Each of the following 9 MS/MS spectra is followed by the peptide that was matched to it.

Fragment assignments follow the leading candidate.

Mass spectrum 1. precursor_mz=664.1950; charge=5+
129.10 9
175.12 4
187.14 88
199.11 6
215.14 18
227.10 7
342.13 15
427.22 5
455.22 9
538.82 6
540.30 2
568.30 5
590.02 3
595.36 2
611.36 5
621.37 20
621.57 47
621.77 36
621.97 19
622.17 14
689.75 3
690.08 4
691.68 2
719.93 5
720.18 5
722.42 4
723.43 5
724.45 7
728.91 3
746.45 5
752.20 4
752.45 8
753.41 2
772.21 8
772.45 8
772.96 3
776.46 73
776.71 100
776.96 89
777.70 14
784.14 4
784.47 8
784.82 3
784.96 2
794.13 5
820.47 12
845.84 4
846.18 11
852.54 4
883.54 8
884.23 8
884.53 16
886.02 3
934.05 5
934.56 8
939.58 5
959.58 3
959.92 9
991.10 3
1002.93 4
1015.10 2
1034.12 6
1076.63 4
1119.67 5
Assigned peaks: 175.12 is y1+ +R, 611.36 is y5+, 724.45 is y6+ +L, 852.54 is y7+ +K, 939.58 is y8+ +S, 1076.63 is y9+ +H, 538.82 is y9++, 595.36 is y10++ +L, 784.96 is y13++ +LEH, 820.47 is y14++ +A, 884.53 is y15++ +K, 590.02 is y15+++, 934.05 is y16++ +V, 1034.12 is y18++ +SI, 689.75 is y18+++, 746.45 is y20+++ +AV, 784.14 is y21+++ +I, 845.84 is y23+++ +GK, 883.54 is y24+++ +L, 959.58 is y26+++ +DI, 621.37 is y28^5 +PE, 215.14 is b2+ +TI, 187.14 is a2+, 342.13 is internal-PED, 455.22 is internal-IPED, 568.30 is internal-PEDIL, 621.57 is y28^5 isotope, 621.77 is y28^5 2nd isotope, 621.97 is y28^5 3rd isotope, 690.08 is y18+++ isotope, 784.47 is y21+++ isotope, 846.18 is y23+++ isotope, 934.56 is y16++ isotope, 959.92 is y26+++ isotope
Candidate: TIPEDILGKIAVSIVKALEHLHSKLSVIHR
ID confidence: very strong
Lower-ranked matches: n/a
Mods: none

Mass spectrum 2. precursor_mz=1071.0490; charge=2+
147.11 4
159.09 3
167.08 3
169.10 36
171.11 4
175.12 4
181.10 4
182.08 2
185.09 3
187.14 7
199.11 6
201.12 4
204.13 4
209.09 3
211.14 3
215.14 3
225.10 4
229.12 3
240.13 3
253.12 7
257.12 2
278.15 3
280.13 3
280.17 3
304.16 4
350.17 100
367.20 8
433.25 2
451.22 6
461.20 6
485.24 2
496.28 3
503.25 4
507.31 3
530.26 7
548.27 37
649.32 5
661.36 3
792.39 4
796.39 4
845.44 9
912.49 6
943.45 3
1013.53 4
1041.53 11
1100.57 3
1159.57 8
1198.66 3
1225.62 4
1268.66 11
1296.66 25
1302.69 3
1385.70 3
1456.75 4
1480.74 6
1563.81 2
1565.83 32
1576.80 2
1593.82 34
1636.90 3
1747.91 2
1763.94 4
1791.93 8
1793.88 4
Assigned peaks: 182.08 is y1+ +Y, 253.12 is y2+ +A, 350.17 is y3+ +P, 451.22 is y4+ +T, 548.27 is y5+ +P, 661.36 is y6+ +I, 845.44 is y8+ +PS, 1100.57 is y11+ +PSA, 1385.70 is y13+ +RE, 1456.75 is y14+ +A, 1013.53 is y19++, 229.12 is b2+ +DL, 485.24 is b4+ +QQ, 912.49 is b8+, 1041.53 is b9+ +E, 1225.62 is b11+ +PS, 1296.66 is b12+ +A, 1480.74 is b14+ +PS, 1593.82 is b15+ +I, 1791.93 is b17+ +PT, 530.26 is y5-H2O+, 1576.80 is b15-NH3+, 201.12 is a2+, 1268.66 is a12+, 1565.83 is a15+, 1763.94 is a17+, 167.08 is internal-PS-H2O, 169.10 is internal-AP, 171.11 is internal-PT-CO, 181.10 is internal-PT-H2O, 185.09 is internal-PS, 199.11 is internal-PT, 211.14 is internal-IP, 257.12 is internal-QQ, 367.20 is internal-PTPA, 496.28 is internal-PSIPT
Candidate: DLQQSIAREPSAPSIPTPAY
ID confidence: very strong
Lower-ranked matches: n/a
Mods: none

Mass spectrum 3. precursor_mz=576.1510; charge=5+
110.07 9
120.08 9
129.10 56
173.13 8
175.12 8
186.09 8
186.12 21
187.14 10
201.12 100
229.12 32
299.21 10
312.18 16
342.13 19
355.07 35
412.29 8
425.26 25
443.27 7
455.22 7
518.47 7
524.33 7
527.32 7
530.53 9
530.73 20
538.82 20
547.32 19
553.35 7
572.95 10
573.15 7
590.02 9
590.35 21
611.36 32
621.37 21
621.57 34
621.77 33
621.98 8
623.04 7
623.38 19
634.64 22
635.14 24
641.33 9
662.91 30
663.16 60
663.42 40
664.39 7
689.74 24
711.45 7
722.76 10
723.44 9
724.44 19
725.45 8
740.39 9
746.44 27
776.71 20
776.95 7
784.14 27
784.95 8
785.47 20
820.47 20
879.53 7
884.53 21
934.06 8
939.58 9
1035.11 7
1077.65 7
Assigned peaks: 175.12 is y1+ +R, 312.18 is y2+ +H, 425.26 is y3+ +I, 524.33 is y4+ +V, 611.36 is y5+ +S, 724.44 is y6+ +L, 939.58 is y8+ +SK, 538.82 is y9++ +H, 784.95 is y13++, 820.47 is y14++ +A, 547.32 is y14+++, 884.53 is y15++ +K, 590.02 is y15+++, 934.06 is y16++ +V, 623.04 is y16+++, 689.74 is y18+++ +SI, 722.76 is y19+++ +V, 746.44 is y20+++ +A, 784.14 is y21+++ +I, 530.53 is y24^5 +LGK, 229.12 is b2+ +DI, 527.32 is b5+ +LGK, 711.45 is b7+ +IA, 623.38 is b6-NH3+, 879.53 is b9-H2O+, 201.12 is a2+, 186.12 is internal-GK, 299.21 is internal-LGK, 412.29 is internal-ILGK, 110.07 is imm H, 530.73 is y24^5 isotope
Candidate: DILGKIAVSIVKALEHLHSKLSVIHR
ID confidence: very strong
Lower-ranked matches: n/a
Mods: none

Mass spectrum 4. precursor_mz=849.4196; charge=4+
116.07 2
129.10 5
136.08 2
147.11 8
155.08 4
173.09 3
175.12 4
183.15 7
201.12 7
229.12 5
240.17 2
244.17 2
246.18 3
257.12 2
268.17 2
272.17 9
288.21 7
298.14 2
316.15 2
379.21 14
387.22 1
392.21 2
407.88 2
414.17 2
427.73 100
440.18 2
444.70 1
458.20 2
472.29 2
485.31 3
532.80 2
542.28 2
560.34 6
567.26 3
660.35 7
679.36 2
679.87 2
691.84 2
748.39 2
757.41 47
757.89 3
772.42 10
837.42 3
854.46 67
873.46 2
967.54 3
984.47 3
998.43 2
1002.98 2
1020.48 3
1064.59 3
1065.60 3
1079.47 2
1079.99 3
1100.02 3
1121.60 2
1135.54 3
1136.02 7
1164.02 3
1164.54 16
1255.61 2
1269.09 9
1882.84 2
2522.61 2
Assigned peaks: 175.12 is y1+ +R, 288.21 is y2+ +I, 660.35 is y5+ +GWE, 757.41 is y6+ +P, 379.21 is y6++, 854.46 is y7+ +P, 427.73 is y7++, 967.54 is y8+ +L, 1064.59 is y9+ +P, 532.80 is y9++, 155.08 is internal-GP, 201.12 is internal-LS, 229.12 is internal-DL, 268.17 is internal-LGP, 298.14 is internal-DLS-H2O, 316.15 is internal-DLS, 567.26 is internal-PPGWE, 1065.60 is y9+ isotope
Candidate: (ac)-WHDPRVPRDLSNINC(cam)EELGPLPPGWEIR
ID confidence: strong
Lower-ranked matches: n/a
Mods: acetylation on the N-terminus and carbamidomethylation on C15

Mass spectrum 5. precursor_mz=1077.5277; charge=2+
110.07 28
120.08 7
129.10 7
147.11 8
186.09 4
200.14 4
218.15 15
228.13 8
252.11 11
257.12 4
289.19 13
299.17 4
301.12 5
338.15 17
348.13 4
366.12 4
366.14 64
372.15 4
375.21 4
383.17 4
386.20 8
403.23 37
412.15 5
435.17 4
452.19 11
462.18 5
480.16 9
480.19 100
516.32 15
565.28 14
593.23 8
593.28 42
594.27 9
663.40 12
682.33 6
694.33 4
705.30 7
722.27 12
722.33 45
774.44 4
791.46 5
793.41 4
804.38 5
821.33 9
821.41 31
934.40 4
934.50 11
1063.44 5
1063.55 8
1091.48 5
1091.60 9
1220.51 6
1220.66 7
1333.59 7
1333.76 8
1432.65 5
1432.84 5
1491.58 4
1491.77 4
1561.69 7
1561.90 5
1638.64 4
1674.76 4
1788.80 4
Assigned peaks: 147.11 is y1+ +K, 218.15 is y2+ +A, 289.19 is y3+ +A, 403.23 is y4+ +N, 366.14 is b3+ +(ac)-GEH, 129.10 is y1-H2O+, 200.14 is y2-H2O+, 386.20 is y4-NH3+, 348.13 is b3-H2O+, 462.18 is b4-H2O+, 338.15 is a3+, 186.09 is internal-NA, 228.13 is internal-NI, 252.11 is internal-HN, 257.12 is internal-NAA, 299.17 is internal-INA, 301.12 is internal-EGN, 372.15 is internal-NEQ, 110.07 is imm H, 120.08 is imm F
Candidate: (ac)-GEHNIEVLEGNEQFINAAK
ID confidence: strong
Lower-ranked matches: n/a
Mods: acetylation on the N-terminus

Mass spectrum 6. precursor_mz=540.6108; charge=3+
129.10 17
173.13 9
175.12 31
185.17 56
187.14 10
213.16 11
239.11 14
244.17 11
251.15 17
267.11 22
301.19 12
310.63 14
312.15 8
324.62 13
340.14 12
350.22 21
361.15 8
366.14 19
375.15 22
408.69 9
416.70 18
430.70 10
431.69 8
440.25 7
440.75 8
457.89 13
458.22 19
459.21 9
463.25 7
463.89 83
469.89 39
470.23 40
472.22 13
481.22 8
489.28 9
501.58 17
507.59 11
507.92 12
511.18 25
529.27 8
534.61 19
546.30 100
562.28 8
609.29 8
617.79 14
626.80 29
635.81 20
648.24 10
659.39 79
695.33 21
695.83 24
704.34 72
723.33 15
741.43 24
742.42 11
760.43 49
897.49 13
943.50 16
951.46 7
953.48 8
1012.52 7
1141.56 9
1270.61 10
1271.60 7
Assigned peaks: 175.12 is y1+ +R, 489.28 is y4+ +NSL, 546.30 is y5+ +G, 659.39 is y6+ +L, 760.43 is y7+ +T, 897.49 is y8+ +H, 1012.52 is y9+ +D, 1141.56 is y10+ +E, 1270.61 is y11+ +E, 635.81 is y11++, 704.34 is y12++ +H, 469.89 is y12+++, 507.59 is y13+++ +L, 213.16 is b2+ +VL, 350.22 is b3+ +H, 723.33 is b6+ +EED, 430.70 is b7++ +H, 481.22 is b8++ +T, 529.27 is y5-NH3+, 742.42 is y7-H2O+, 440.25 is y8-H2O++, 562.28 is y10-H2O++, 626.80 is y11-H2O++, 695.33 is y12-H2O++, 695.83 is y12-NH3++, 472.22 is b8-H2O++, 185.17 is a2+, 534.61 is precursor-H2O+++, 239.11 is internal-HT, 251.15 is internal-LH, 267.11 is internal-HE, 511.18 is internal-HEED, 440.75 is y8-H2O++ isotope, 470.23 is y12+++ isotope, 507.92 is y13+++ isotope
Candidate: VLHEEDHTLGNSLR
ID confidence: very strong
Lower-ranked matches: n/a
Mods: none

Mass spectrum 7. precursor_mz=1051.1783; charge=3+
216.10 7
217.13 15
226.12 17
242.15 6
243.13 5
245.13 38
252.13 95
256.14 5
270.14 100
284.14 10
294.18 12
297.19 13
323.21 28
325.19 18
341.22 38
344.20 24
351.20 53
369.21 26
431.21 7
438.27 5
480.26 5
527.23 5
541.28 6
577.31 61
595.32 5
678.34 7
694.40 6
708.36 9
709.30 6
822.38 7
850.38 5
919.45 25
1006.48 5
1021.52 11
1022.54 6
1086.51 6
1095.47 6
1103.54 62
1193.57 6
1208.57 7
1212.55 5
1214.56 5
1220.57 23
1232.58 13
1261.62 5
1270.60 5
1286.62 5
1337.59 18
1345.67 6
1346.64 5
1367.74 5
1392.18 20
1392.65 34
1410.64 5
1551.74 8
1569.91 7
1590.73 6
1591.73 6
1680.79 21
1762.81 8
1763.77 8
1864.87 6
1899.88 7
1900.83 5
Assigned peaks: 294.18 is y2+ +FK, 480.26 is y3+ +W, 577.31 is y4+ +P, 708.36 is y5+ +M, 919.45 is y7+ +PN, 1006.48 is y8+ +S, 1103.54 is y9+ +P, 1232.58 is y10+ +E, 1345.67 is y11+ +L, 1762.81 is y15+, 1220.57 is y21++, 270.14 is b3+ +PAT, 369.21 is b4+ +V, 1086.51 is y9-NH3+, 1214.56 is y10-H2O+, 252.13 is b3-H2O+, 351.20 is b4-H2O+, 595.32 is b6-H2O+, 242.15 is a3+, 341.22 is a4+, 217.13 is internal-PF-CO, 243.13 is internal-LE, 245.13 is internal-PF, 256.14 is internal-PW-CO, 284.14 is internal-PW, 344.20 is internal-VPF, 431.21 is internal-PWF, 527.23 is internal-PSPNM, 541.28 is internal-PISGW, 678.34 is internal-PISGWH
Candidate: PATVPFVPISGWHGDNMLEPSPNMPWFK
ID confidence: very strong
Lower-ranked matches: n/a
Mods: none

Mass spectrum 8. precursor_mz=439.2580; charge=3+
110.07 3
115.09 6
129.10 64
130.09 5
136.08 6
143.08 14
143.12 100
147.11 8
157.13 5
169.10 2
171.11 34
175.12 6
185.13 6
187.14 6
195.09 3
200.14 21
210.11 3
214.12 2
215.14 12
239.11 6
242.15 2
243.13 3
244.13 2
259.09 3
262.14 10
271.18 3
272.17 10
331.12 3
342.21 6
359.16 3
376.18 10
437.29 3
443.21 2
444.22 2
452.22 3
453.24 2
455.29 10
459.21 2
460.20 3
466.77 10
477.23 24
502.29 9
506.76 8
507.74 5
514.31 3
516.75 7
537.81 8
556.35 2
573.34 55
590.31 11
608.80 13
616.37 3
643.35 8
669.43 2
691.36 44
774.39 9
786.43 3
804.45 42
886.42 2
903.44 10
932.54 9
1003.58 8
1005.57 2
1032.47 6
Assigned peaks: 147.11 is y1+ +K, 262.14 is y2+ +D, 376.18 is y3+ +N, 477.23 is y4+ +T, 590.31 is y5+ +I, 691.36 is y6+ +T, 804.45 is y7+ +I, 932.54 is y8+ +K, 466.77 is y8++, 171.11 is b1+ +(ac)-K, 129.10 is y1-H2O+, 130.09 is y1-NH3+, 244.13 is y2-H2O+, 359.16 is y3-NH3+, 459.21 is y4-H2O+, 460.20 is y4-NH3+, 786.43 is y7-H2O+, 143.12 is a1+, 187.14 is internal-IT-CO, 214.12 is internal-VN, 215.14 is internal-IT, 331.12 is internal-TND, 342.21 is internal-VNK, 455.29 is internal-VNKI
Candidate: (ac)-KVNKITITNDK
ID confidence: very strong
Lower-ranked matches: n/a
Mods: acetylation on the N-terminus

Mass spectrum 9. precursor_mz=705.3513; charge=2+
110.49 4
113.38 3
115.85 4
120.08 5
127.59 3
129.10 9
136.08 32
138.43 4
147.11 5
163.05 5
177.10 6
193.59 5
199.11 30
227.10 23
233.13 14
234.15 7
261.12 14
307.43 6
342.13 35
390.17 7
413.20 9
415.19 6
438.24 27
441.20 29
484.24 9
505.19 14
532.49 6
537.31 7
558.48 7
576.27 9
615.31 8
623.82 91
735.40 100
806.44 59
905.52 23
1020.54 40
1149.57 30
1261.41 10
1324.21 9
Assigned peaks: 147.11 is y1+ +K, 234.15 is y2+ +S, 438.24 is y4+ +GF, 735.40 is y7+ +PTV, 806.44 is y8+ +A, 905.52 is y9+ +V, 1020.54 is y10+ +D, 1149.57 is y11+ +E, 623.82 is y12++ +P, 261.12 is b2+ +YP, 390.17 is b3+ +E, 505.19 is b4+ +D, 129.10 is y1-H2O+, 615.31 is y12-NH3++, 233.13 is a2+, 199.11 is internal-PT, 227.10 is internal-PE, 342.13 is internal-PED, 441.20 is internal-PEDV, 120.08 is imm F, 136.08 is imm Y
Candidate: YPEDVAPTVGFSK
ID confidence: very strong
Lower-ranked matches: n/a
Mods: none

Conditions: The biological material was derived from Homo sapiens. MS/MS fragmentation: HCD.